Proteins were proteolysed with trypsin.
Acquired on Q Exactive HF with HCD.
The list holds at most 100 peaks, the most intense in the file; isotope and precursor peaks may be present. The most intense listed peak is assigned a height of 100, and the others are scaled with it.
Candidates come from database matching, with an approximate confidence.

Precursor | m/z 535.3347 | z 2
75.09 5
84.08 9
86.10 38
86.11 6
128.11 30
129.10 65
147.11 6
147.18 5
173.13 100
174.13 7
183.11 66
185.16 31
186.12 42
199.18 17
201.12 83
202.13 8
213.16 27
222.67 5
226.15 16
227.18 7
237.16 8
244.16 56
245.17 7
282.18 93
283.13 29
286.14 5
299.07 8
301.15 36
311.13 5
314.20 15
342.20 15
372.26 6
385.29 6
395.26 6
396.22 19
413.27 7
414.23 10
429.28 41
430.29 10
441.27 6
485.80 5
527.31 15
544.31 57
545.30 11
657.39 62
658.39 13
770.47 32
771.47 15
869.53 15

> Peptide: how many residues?
A total of 10 residues.

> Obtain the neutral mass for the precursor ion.
Take the m/z, subtract 1.00728, multiply what remains by 2, and you get 1068.655 Da.

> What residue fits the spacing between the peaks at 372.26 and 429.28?
Subtraction gives 57.02, which matches the residue mass of glycine (G) (57.02).

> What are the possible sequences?
VTVLIDGKPK
Conf.: 99%

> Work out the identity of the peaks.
[(147.11, "y1 +K"), (244.16, "y2 +P"), (372.26, "y3 +K"), (429.28, "y4 +G"), (544.31, "y5 +D"), (657.39, "y6 +I"), (770.47, "y7 +L"), (869.53, "y8 +V"), (485.80, "y9 2+ +T"), (201.12, "b2 +VT"), (413.27, "b4 +VL"), (129.10, "y1-H2O"), (226.15, "y2-H2O"), (183.11, "b2-H2O"), (282.18, "b3-H2O"), (395.26, "b4-H2O"), (173.13, "a2"), (185.16, "int(VL-CO)"), (186.12, "int(GK)"), (213.16, "int(VL)"), (286.14, "int(IDG)"), (301.15, "int(DGK)"), (314.20, "int(TVL)"), (342.20, "int(LID)"), (414.23, "int(IDGK)"), (441.27, "int(VLID)"), (84.08, "imm K-NH3"), (86.10, "imm L/I"), (174.13, "a2 isotope"), (202.13, "b2 isotope"), (245.17, "y2 isotope"), (430.29, "y4 isotope"), (658.39, "y6 isotope"), (771.47, "y7 isotope")]